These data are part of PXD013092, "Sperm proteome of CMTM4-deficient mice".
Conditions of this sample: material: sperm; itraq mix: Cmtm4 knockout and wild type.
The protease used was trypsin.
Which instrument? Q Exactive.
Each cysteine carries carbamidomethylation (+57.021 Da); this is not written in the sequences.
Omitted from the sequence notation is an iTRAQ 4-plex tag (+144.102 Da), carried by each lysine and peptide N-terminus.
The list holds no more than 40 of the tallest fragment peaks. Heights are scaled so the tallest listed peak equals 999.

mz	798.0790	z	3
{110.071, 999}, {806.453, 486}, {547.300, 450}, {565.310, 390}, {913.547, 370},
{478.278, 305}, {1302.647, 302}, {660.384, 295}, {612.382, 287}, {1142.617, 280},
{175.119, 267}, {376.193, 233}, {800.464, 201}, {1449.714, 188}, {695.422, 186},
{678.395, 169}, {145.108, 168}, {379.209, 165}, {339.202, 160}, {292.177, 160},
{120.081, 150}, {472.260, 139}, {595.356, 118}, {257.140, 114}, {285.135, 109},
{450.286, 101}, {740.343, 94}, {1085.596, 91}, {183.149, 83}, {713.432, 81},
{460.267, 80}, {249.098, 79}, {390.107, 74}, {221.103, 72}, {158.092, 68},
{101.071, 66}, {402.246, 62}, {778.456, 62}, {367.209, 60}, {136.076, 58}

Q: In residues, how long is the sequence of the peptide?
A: Residues: 20.

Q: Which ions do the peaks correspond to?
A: [(101.071, "imm(Q)"), (110.071, "imm(H)"), (120.081, "imm(F)"), (145.108, "tag ion"), (158.092, "y1-NH3"), (175.119, "y1"), (257.140, "internal HF-CO"), (285.135, "internal HF"), (292.177, "b1"), (339.202, "internal PIQ"), (379.209, "b2"), (390.107, "internal CGGD"), (402.246, "y3"), (450.286, "a3"), (460.267, "b3-H2O"), (472.260, "b7++"), (478.278, "b3"), (547.300, "b4-H2O"), (565.310, "b4"), (595.356, "y5-NH3"), (612.382, "y5"), (660.384, "b5-H2O"), (678.395, "b5"), (695.422, "y6-H2O"), (713.432, "y6"), (740.343, "b12++"), (778.456, "a6"), (800.464, "y7"), (806.453, "b6"), (913.547, "y8"), (1085.596, "y10"), (1142.617, "y11"), (1302.647, "y12"), (1449.714, "y13")]

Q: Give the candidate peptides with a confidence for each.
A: FSVSLQHFCGGDLSTPIQVR
Confidence: 99%

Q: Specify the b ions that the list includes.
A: b1, b2, b3, b4, b5, b6, b7 and b12.

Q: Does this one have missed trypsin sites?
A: No missed sites.

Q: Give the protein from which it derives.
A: Copine-1 (Cpne1, Q8C166), residues 191 to 210.

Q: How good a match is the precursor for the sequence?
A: Theoretical m/z = 798.0782, thus error = +1.0 ppm.